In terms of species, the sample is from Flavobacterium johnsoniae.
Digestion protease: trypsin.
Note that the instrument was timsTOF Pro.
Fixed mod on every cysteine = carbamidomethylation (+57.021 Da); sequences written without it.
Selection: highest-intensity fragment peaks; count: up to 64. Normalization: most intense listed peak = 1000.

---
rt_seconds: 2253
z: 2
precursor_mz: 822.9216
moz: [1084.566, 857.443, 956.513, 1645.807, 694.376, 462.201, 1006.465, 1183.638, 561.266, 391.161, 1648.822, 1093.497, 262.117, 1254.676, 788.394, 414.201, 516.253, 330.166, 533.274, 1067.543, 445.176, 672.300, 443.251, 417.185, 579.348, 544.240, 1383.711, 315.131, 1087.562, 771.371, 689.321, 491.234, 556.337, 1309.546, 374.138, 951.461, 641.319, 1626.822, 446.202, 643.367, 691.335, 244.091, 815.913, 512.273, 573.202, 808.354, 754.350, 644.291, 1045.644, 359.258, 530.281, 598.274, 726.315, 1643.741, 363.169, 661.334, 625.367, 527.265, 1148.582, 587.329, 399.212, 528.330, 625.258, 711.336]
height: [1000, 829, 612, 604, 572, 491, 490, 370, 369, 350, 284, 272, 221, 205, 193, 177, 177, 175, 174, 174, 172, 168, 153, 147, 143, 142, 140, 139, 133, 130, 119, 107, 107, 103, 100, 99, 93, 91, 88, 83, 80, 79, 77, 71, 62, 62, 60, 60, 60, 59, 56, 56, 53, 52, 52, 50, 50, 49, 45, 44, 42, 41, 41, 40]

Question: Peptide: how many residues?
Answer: 14 residues.

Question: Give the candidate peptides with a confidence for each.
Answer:
  FNEAVQVYN[+0.9840]GYVLK	0.98

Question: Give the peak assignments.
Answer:
ion	m/z
int NE	244.091
b2	262.117
int NEA	315.131
a3	363.169
b3-NH3	374.138
b3	391.161
int NEAV	414.201
b4-NH3	445.176
b4	462.201
a5	533.274
b5-NH3	544.240
b5	561.266
y5	579.348
a6	661.334
b6-NH3	672.300
b6	689.321
y6	694.376
b7-NH3	771.371
b7	788.394
y7	857.443
b8	951.461
y8	956.513
y9-NH3	1067.543
y9	1084.566
y10	1183.638
y11	1254.676
y12	1383.711

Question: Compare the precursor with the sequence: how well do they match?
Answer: The computed m/z is 822.9170; the error is therefore +5.5 ppm.

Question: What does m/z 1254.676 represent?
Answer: Ion: y11. m/z: 1254.676. Corresponds to the last 11 residues (AVQVYNGYVLK), charge 1+.

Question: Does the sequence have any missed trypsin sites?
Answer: There are none.

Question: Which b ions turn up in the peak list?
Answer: b2, b3, b4, b5, b6, b7 and b8.